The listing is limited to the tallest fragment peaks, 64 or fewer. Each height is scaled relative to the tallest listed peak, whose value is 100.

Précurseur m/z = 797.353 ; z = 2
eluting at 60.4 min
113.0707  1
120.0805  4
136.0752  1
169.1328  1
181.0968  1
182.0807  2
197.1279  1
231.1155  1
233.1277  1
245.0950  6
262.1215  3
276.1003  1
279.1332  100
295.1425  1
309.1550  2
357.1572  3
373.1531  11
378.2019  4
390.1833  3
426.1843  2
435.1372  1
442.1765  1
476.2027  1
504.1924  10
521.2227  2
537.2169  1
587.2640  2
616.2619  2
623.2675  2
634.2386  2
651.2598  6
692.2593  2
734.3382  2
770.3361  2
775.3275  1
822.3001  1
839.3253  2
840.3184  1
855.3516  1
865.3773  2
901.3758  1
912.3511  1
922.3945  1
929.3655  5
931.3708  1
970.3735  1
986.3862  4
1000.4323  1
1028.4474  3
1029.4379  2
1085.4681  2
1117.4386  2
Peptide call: GMPMQM[+15.9949]FFMVVPY
Confidence: 0.40
Not ruled out: GMPM[+15.9949]QMFFMVVPY - 0.35; GM[+15.9949]PMQMFFMVVPY - 0.25
The peaks do not settle the modification site.
Observed mass: 1592.691 Da
Labelled peaks for the leading candidate: {"279.1332": "y2", "504.1924": "int. PMQM[+15.9949]", "651.2598": "int. PMQM[+15.9949]F", "120.0805": "immonium F", "378.2019": "y3", "986.3862": "b8", "357.1572": "int. PMQ", "839.3253": "b7", "1117.4386": "b9", "426.1843": "int. FFM", "182.0807": "y1", "692.2593": "b6", "922.3945": "b8-CH4SO", "169.1328": "int. VP-CO", "822.3001": "b7-NH3", "231.1155": "int. MV", "442.1765": "int. M[+15.9949]FF", "295.1425": "int. FF", "136.0752": "immonium Y", "775.3275": "b7-CH4SO", "197.1279": "int. VP", "276.1003": "int. QM[+15.9949]"}

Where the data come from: organism=Drosophila melanogaster. The sample: material: larval hemolymph; genotype: fat body Mgat2-V5-TurboID (Golgi-targeted); treatment: wing disc ablation. The protease used was trypsin. Fragmentation: HCD; instrument: Q Exactive.